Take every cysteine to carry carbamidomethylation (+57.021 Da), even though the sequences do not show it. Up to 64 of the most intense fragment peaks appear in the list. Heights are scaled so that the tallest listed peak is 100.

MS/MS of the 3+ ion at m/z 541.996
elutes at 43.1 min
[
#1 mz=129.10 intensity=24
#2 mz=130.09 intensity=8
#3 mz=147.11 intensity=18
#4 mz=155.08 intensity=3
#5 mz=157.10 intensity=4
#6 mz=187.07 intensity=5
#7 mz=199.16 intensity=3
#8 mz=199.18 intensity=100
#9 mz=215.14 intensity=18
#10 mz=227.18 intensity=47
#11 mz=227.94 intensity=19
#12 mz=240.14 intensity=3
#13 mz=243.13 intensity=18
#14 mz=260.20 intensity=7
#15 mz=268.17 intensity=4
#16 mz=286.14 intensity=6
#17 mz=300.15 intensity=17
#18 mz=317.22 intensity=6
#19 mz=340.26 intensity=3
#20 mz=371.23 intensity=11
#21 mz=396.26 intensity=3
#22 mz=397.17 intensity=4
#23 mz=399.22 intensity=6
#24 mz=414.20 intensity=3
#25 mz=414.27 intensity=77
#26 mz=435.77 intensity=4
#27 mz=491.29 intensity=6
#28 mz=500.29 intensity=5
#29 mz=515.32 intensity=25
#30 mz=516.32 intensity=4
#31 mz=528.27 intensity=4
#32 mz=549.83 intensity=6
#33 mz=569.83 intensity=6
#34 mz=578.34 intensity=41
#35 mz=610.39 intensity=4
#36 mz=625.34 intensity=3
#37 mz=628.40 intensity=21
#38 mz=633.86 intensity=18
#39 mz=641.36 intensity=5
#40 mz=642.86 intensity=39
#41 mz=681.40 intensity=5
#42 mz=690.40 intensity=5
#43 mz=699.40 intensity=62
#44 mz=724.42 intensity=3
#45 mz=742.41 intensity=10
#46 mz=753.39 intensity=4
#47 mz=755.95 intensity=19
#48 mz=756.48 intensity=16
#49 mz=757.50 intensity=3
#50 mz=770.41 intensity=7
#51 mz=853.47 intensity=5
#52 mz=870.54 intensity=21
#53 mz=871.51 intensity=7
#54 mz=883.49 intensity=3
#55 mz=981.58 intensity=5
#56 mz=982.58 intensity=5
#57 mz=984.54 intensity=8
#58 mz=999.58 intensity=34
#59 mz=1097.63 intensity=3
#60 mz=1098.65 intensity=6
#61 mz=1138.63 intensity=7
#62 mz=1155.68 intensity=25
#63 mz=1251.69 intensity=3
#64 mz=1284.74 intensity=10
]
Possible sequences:
1. ILLEGVENKLTPGLK, confident, 99%
Modified residues: none; Chemical formula: C74H130N18O22; Share of listed intensity explained: 83%; Order taken from the database: N8-K9
Assigned peaks: y1 at 147.11; y2 at 260.20; y3 at 317.22; y4 at 414.27; y5 at 515.32; y6 at 628.40; y8 at 870.54; y8++ at 435.77; y9 at 999.58; y9++ at 500.29; y10 at 1098.65; y10++ at 549.83; y11 at 1155.68; y11++ at 578.34; y12++ at 642.86; y13++ at 699.40; y14++ at 755.95; b2 at 227.18; b3 at 340.26; y1-H2O at 129.10; y1-NH3 at 130.09; y4-H2O at 396.26; y6-H2O at 610.39; y9-H2O at 981.58; y9-H2O++ at 491.29; y11-NH3++ at 569.83; y12-H2O++ at 633.86; y13-H2O++ at 690.40; a2 at 199.18; int(PG) at 155.08; int(GV) at 157.10; int(EG) at 187.07; int(LT) at 215.14; int(LE) at 243.13; int(PGL) at 268.17; int(EGV) at 286.14; int(LEG) at 300.15; int(LEGV) at 399.22; y9-H2O M+1 at 982.58

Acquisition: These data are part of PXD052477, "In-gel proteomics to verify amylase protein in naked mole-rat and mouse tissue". Species in the dataset: Mus musculus and Heterocephalus glaber. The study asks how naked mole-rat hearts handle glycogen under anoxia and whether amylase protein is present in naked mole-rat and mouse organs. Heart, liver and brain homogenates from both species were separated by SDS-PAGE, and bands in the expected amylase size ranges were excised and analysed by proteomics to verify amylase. The sample: extract: in-gel tryptic digest. The protease used was trypsin. How were the spectra acquired? On Orbitrap Exploris 480, using HCD.